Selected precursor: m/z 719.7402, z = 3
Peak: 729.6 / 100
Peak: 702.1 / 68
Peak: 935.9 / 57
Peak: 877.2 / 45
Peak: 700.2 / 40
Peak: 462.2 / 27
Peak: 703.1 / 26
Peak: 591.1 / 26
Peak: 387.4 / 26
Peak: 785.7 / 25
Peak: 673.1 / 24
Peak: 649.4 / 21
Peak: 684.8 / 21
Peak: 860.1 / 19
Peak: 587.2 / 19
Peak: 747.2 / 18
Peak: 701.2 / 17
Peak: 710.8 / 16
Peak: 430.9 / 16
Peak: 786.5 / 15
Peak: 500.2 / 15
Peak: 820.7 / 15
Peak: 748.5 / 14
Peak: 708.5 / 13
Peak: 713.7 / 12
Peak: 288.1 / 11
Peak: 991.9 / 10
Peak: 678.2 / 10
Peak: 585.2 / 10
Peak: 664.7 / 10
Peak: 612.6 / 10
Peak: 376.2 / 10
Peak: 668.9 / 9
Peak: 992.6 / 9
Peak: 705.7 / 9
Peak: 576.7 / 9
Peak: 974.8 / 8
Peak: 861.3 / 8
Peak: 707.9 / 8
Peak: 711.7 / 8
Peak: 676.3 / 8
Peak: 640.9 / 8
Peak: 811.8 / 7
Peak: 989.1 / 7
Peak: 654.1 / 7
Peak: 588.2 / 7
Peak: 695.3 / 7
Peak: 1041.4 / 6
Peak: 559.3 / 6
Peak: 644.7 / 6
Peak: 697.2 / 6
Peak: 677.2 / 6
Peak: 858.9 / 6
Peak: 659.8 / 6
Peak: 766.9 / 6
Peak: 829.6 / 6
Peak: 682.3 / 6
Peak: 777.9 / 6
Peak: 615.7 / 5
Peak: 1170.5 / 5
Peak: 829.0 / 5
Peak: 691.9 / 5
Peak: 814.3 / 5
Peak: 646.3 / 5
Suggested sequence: (tmt)-MAEWIQQNNILSIVLR (0.99)
Calculated monoisotopic mass: 2156.1979 Da; Cleavages seen: 11 of 15; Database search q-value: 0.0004; Species: Mus musculus; Stretches of unproven order: M1-W4, I13-V14
Peak labels:
mz,ion
288.1,y2
500.2,y4
587.2,y5
700.2,y6
1041.4,y9
585.2,y10^2+
649.4,y11^2+
705.7,y12^2+
747.2,b4
860.1,b5
615.7,b8^2+
673.1,b9^2+
729.6,b10^2+
785.7,b11^2+
935.9,b14^2+
991.9,b15^2+
682.3,y6-18
877.2,b13-18^2+
713.7,prec-18^3+
588.2,y5 13C
701.2,y6 13C
861.3,b5 13C

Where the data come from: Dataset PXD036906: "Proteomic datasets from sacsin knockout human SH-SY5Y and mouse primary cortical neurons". The analysed material came from Mus musculus. Proteolytic enzyme: trypsin. Fragmentation was carried out by CID. The fragment scans are low resolution (about ±0.5 m/z).